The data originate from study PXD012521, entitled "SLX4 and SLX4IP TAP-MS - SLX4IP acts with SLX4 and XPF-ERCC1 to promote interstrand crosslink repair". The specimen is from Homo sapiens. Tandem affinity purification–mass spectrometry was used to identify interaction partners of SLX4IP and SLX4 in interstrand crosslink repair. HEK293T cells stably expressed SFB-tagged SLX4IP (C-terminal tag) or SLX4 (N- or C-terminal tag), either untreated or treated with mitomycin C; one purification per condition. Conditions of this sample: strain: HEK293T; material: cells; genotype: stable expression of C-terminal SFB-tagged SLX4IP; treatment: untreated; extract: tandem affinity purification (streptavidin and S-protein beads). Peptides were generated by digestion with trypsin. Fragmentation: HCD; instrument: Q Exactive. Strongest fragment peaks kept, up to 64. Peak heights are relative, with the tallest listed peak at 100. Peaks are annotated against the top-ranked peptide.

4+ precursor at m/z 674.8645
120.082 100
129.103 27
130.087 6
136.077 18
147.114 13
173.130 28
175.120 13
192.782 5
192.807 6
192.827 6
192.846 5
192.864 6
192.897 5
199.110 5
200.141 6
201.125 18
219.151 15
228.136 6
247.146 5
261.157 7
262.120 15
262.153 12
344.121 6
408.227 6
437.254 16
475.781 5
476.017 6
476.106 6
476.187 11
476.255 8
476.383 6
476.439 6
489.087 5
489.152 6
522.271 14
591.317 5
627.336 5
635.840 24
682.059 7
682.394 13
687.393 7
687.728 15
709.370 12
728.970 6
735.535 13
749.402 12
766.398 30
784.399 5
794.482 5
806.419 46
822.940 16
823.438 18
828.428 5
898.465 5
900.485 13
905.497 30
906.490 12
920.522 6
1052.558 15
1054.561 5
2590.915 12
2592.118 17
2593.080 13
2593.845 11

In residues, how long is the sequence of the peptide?
Its length is 24 residues.

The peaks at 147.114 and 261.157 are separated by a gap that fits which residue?
The separation is 114.043, consistent with asparagine (N) at residue mass 114.043.

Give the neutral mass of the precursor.
Evaluating 4 × (m/z − 1.00728) gives 2695.429 Da.

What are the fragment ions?
m/z 147.114: y1+
m/z 261.157: y2+
m/z 408.227: y3+
m/z 522.271: y4+
m/z 749.402: y6+
m/z 806.419: y7+
m/z 905.497: y8+
m/z 1052.558: y9+
m/z 900.485: b8+
m/z 635.840: b12++
m/z 709.370: b13++
m/z 766.398: b14++
m/z 822.940: b15++
m/z 129.103: y1-H2O+
m/z 130.087: y1-NH3+
m/z 591.317: b11-H2O++
m/z 199.110: int(PT)
m/z 200.141: int(NL-CO)
m/z 219.151: int(FV-CO)
m/z 228.136: int(NL)
m/z 247.146: int(FV)
m/z 262.120: int(FN)
m/z 120.082: immonium F
m/z 823.438: b15++ 13C

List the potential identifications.
KQKVEGTEPTTAFNLFVGNLNFNK
Certainty: very strong

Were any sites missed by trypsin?
2 left uncut: after K1 and K3.

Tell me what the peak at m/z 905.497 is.
That peak, m/z 905.497, is y8+: the last 8 residues (VGNLNFNK), charge 1+.

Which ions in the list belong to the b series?
b8, b12, b13, b14 and b15.

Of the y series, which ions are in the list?
y1, y2, y3, y4, y6, y7, y8 and y9.